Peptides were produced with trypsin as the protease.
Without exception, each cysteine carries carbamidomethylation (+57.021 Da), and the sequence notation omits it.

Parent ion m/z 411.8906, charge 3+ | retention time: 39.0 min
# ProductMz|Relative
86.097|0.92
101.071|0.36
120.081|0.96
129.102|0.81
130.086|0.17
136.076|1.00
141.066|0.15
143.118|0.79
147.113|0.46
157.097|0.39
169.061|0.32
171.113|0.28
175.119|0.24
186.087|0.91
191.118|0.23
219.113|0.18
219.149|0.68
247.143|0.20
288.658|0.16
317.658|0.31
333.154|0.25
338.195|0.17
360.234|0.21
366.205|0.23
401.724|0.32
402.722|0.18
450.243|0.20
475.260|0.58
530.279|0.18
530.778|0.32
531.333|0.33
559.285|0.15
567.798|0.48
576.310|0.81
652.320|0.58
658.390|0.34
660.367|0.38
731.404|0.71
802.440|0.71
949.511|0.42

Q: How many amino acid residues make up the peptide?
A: The peptide has 11 residues.

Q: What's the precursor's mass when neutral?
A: 1232.650 Da, where the mass equals 3 times (m/z − 1.00728).

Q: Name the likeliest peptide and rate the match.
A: VGQFAAEIRDK
Certainty: secure

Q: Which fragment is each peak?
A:
m/z 147.113: y_1
m/z 660.367: y_5
m/z 731.404: y_6
m/z 366.205: y_6++
m/z 802.440: y_7
m/z 401.724: y_7++
m/z 949.511: y_8
m/z 475.260: y_8++
m/z 567.798: y_10++
m/z 157.097: b_2
m/z 130.086: y_1-NH3
m/z 530.279: y_9-H2O++
m/z 530.778: y_9-NH3++
m/z 559.285: y_10-NH3++
m/z 129.102: a_2
m/z 186.087: int. GQ
m/z 191.118: int. FA-CO
m/z 219.113: int. FA
m/z 333.154: int. GQF
m/z 86.097: Imm-L/I
m/z 101.071: Imm-Q
m/z 120.081: Imm-F

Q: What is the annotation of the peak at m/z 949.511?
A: It is y_8 at m/z 949.511: the last 8 residues (FAAEIRDK), charge 1+.

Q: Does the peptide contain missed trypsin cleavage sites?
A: Yes: after R9 (1 in all).